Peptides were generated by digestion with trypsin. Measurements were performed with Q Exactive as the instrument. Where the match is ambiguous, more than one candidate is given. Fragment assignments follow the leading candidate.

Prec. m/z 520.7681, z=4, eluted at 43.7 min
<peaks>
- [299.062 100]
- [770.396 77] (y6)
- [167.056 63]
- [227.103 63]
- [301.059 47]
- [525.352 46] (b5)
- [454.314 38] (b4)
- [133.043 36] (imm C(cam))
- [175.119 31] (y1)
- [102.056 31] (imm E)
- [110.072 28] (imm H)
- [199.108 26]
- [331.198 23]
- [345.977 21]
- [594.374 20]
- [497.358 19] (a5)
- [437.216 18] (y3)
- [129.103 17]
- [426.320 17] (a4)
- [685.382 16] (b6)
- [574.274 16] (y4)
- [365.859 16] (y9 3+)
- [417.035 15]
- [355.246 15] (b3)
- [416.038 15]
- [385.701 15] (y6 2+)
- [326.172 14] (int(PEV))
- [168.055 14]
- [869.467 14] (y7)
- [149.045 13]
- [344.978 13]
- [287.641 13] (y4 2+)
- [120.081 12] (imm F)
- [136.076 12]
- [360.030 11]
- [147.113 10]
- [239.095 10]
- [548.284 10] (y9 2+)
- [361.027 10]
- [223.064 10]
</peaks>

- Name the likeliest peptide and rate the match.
  RVVVAC[Carbamidomethyl]EGNPEVPVHFDR, 99%

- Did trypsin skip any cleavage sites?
  The enzyme failed to cut after R1, giving a count of 1.